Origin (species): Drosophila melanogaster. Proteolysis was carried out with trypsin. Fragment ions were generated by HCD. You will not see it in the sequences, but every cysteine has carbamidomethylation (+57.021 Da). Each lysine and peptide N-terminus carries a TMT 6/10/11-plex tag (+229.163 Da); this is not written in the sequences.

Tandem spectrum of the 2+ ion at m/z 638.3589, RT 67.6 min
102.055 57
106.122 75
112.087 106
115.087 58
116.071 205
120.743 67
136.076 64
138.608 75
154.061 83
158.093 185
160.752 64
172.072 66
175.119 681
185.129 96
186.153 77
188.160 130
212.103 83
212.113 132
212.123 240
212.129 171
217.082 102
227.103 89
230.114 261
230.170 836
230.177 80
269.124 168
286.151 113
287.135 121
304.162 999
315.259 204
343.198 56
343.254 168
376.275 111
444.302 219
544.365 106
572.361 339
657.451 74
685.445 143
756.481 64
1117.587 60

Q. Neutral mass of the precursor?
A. Multiplying (m/z − 1.00728) by 2 gives a neutral mass of 1274.703 Da.

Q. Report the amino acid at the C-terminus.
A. Arginine, R.

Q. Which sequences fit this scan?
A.
- LTQLATDER [0.99]

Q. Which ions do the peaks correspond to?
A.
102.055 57 immonium E
106.122 75 unknown
112.087 106 immonium R-17
115.087 58 unknown
116.071 205 unknown
120.743 67 unknown
136.076 64 unknown
138.608 75 unknown
154.061 83 unknown
158.093 185 y1-17
160.752 64 unknown
172.072 66 unknown
175.119 681 y1
185.129 96 internal LA
186.153 77 unknown
188.160 130 unknown
212.103 83 internal TQ-18
212.113 132 unknown
212.123 240 unknown
212.129 171 unknown
217.082 102 internal TD
227.103 89 unknown
230.114 261 internal TQ
230.170 836 tag ion
230.177 80 unknown
269.124 168 unknown
286.151 113 y2-18
287.135 121 y2-17
304.162 999 y2
315.259 204 a1
343.198 56 internal TQL
343.254 168 b1
376.275 111 unknown
444.302 219 b2
544.365 106 a3
572.361 339 b3
657.451 74 a4
685.445 143 b4
756.481 64 b5
1117.587 60 unknown